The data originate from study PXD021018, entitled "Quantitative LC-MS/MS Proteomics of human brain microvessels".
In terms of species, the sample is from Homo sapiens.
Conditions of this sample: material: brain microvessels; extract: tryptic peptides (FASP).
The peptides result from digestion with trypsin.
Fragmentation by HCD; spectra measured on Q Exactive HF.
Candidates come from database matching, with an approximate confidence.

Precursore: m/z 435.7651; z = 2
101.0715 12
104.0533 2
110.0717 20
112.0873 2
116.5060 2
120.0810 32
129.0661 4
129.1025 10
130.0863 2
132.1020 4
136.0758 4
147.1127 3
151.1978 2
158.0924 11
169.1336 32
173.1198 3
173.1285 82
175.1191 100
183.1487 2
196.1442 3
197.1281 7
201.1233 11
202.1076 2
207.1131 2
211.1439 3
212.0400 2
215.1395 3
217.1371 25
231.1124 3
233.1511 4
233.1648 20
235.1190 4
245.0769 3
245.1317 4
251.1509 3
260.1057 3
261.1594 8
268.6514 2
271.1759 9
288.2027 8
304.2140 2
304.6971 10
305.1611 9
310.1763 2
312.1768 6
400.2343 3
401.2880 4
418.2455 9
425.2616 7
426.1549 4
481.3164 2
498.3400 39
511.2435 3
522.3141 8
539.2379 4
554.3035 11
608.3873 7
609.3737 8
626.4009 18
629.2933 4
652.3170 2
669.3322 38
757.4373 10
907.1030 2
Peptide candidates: {"IMQPILR": "99%"}
PTMs: none; Formula: C39H71N11O9S; Calculated mass: 869.5157 Da; Error: -0.1 ppm; Cleavages seen: 6 of 6; Precursor neutral mass: 869.516 Da; Termini: one end was not made by the enzyme; Order not fixed by the main ion series: none
Fragment annotation:
101.0715 12 [Imm-Q]
104.0533 2 [Imm-M]
110.0717 20 [?]
112.0873 2 [Imm-R-NH3]
116.5060 2 [?]
120.0810 32 [?]
129.0661 4 [?]
129.1025 10 [?]
130.0863 2 [?]
132.1020 4 [?]
136.0758 4 [?]
147.1127 3 [?]
151.1978 2 [?]
158.0924 11 [y1-NH3]
169.1336 32 [?]
173.1198 3 [?]
173.1285 82 [?]
175.1191 100 [y1]
183.1487 2 [?]
196.1442 3 [?]
197.1281 7 [?]
201.1233 11 [?]
202.1076 2 [?]
207.1131 2 [?]
211.1439 3 [?]
212.0400 2 [?]
215.1395 3 [?]
217.1371 25 [a2]
231.1124 3 [?]
233.1511 4 [?]
233.1648 20 [?]
235.1190 4 [?]
245.0769 3 [?]
245.1317 4 [b2]
251.1509 3 [?]
260.1057 3 [?]
261.1594 8 [?]
268.6514 2 [?]
271.1759 9 [y2-NH3]
288.2027 8 [y2]
304.2140 2 [?]
304.6971 10 [?]
305.1611 9 [?]
310.1763 2 [?]
312.1768 6 [?]
400.2343 3 [?]
401.2880 4 [y3]
418.2455 9 [?]
425.2616 7 [?]
426.1549 4 [?]
481.3164 2 [y4-NH3]
498.3400 39 [y4]
511.2435 3 [?]
522.3141 8 [?]
539.2379 4 [?]
554.3035 11 [?]
608.3873 7 [?]
609.3737 8 [y5-NH3]
626.4009 18 [y5]
629.2933 4 [?]
652.3170 2 [?]
669.3322 38 [?]
757.4373 10 [y6]
907.1030 2 [?]